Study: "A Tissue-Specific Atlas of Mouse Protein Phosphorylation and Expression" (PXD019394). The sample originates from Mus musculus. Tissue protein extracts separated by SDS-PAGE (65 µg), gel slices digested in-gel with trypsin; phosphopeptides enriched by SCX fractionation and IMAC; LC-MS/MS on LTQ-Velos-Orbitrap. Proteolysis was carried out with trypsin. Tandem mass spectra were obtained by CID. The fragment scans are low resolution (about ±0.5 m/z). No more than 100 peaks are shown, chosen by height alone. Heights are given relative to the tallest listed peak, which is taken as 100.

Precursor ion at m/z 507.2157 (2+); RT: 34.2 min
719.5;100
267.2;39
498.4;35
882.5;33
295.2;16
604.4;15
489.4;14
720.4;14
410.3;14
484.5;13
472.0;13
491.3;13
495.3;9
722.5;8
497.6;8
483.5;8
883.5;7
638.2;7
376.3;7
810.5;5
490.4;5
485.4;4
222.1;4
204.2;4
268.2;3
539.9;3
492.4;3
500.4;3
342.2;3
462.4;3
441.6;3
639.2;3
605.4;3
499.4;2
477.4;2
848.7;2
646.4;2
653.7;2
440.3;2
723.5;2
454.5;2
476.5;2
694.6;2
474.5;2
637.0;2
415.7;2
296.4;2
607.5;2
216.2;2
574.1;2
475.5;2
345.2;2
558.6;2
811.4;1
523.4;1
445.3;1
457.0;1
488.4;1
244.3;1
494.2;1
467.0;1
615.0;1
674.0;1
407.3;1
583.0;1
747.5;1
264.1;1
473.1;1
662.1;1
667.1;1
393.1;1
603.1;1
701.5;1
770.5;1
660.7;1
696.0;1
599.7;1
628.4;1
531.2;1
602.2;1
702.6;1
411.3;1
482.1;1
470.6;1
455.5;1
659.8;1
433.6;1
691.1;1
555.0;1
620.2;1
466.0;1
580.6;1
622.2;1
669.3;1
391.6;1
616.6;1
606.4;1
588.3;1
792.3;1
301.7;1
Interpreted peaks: 204.2 is y2 | 376.3 is y4 | 491.3 is y5 | 604.4 is y6 | 719.5 is y7 | 882.5 is y8 | 295.2 is b2 | 410.3 is b3 | 810.5 is b7 | 267.2 is a2 | 495.3 is a4 | 498.4 is prec-H2O^2+ | 411.3 is b3 isotope | 492.4 is y5 isotope | 605.4 is y6 isotope | 720.4 is y7 isotope | 811.4 is b7 isotope | 883.5 is y8 isotope
Candidate: MYDLDGDGK
ID confidence: 99%
Molecular formula: C42H64N10O17S; Theoretical neutral mass: 1012.4172 Da; Precursor mass error: -0.3 ppm; Matched intensity: 62%; Protein: Visinin-like protein 1 (Vsnl1, P62761); Location: 107-115; Species: Mus musculus; Observed mass: 1012.417 Da